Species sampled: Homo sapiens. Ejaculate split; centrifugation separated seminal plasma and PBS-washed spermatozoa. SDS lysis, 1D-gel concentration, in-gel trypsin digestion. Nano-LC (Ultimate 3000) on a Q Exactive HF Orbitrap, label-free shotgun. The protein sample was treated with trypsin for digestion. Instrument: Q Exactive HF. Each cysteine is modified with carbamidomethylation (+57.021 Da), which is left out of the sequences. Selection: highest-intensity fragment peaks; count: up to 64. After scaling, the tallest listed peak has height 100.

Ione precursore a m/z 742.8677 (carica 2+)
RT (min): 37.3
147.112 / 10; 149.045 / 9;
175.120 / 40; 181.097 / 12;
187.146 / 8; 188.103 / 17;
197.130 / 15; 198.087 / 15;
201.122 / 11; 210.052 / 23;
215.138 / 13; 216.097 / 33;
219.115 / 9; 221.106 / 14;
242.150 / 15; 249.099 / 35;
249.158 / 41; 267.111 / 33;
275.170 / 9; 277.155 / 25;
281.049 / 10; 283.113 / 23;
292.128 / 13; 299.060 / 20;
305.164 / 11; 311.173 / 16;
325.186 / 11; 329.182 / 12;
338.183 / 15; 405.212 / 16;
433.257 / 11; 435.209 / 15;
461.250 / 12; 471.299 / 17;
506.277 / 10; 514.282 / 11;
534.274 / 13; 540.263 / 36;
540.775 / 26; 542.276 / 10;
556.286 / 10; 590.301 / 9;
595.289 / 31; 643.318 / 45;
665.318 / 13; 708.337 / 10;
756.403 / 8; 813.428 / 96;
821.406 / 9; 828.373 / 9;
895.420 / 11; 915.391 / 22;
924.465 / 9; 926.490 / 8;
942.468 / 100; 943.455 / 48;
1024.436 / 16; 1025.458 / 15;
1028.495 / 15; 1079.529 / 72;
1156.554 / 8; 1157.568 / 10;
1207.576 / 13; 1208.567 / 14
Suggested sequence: NTLQISYMVCQK, near certain, 99%
Modifications: only the fixed ones; Elemental formula: C63H105N17O20S2; Calculated mass: 1483.7163 Da; Backbone bonds with an ion: 10 of 11; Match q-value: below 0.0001; Source protein: Prostate and testis expressed protein 3 (PATE3, B3GLJ2); Taxon: Homo sapiens; Neutral mass: 1483.721 Da
Fragment ions: 147.112: y1; 275.170: y2; 435.209: y3; 534.274: y4; 665.318: y5; 828.373: y6; 915.391: y7; 1028.495: y8; 1156.554: y9; 216.097: b2; 329.182: b3; 198.087: b2-H2O; 311.173: b3-H2O; 188.103: a2
Probably mixed in: IYQHEGISSFFR, charge 2, m/z 742.37; its peaks: 175.120: y1; 277.155: b2; 405.212: b3; 556.286: y4; 643.318: y5; 756.403: y6; 813.428: y7; 942.468: y8; 1079.529: y9